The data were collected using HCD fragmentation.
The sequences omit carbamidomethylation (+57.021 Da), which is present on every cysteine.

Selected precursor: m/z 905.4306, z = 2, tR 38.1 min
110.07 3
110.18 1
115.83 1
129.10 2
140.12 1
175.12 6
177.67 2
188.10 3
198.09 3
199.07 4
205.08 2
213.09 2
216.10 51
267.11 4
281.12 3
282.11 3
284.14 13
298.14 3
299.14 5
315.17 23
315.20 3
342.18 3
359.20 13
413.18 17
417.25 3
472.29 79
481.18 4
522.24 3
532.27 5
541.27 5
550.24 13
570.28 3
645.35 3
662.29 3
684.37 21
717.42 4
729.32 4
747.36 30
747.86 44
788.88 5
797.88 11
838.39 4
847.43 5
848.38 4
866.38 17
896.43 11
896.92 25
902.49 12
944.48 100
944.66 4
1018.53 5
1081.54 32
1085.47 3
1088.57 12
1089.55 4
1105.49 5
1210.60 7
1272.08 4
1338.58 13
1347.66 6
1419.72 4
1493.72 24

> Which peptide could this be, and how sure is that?
NTTPWEHPYPDLPSR
Assignment confidence: 99%
Alternative assignments: nothing close

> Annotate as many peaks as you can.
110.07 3 imm. H
110.18 1 none
115.83 1 none
129.10 2 none
140.12 1 none
175.12 6 y1+
177.67 2 none
188.10 3 a2+
198.09 3 b2-H2O+
199.07 4 b2-NH3+
205.08 2 none
213.09 2 PD internal
216.10 51 b2+
267.11 4 EH internal
281.12 3 none
282.11 3 none
284.14 13 PW internal
298.14 3 none
299.14 5 b3-H2O+
315.17 23 none
315.20 3 none
342.18 3 y3-NH3+
359.20 13 y3+
413.18 17 PWE internal
417.25 3 none
472.29 79 y4+
481.18 4 none
522.24 3 none
532.27 5 y9-H2O++
541.27 5 y9++
550.24 13 PWEH internal
570.28 3 none
645.35 3 none
662.29 3 none
684.37 21 y6+
717.42 4 none
729.32 4 b6+
747.36 30 y12++
747.86 44 y12++ iso1
788.88 5 y13-H2O++
797.88 11 y13++
838.39 4 a7+
847.43 5 y7+
848.38 4 none
866.38 17 b7+
896.43 11 p-H2O++
896.92 25 p-NH3++
902.49 12 none
944.48 100 y8+
944.66 4 none
1018.53 5 none
1081.54 32 y9+
1085.47 3 none
1088.57 12 none
1089.55 4 none
1105.49 5 none
1210.60 7 none
1272.08 4 none
1338.58 13 b11+
1347.66 6 none
1419.72 4 none
1493.72 24 y12+

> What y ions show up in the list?
y1, y3, y4, y6, y7, y8, y9, y12 and y13.

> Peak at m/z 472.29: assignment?
What appears at m/z 472.29 is y4+, namely the last 4 residues (LPSR), charge 1+.

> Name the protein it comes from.
Tripartite motif-containing protein 16-like protein (TRIM16L, Q309B1), residues 181 to 195; number of other genes with the same peptide: 1.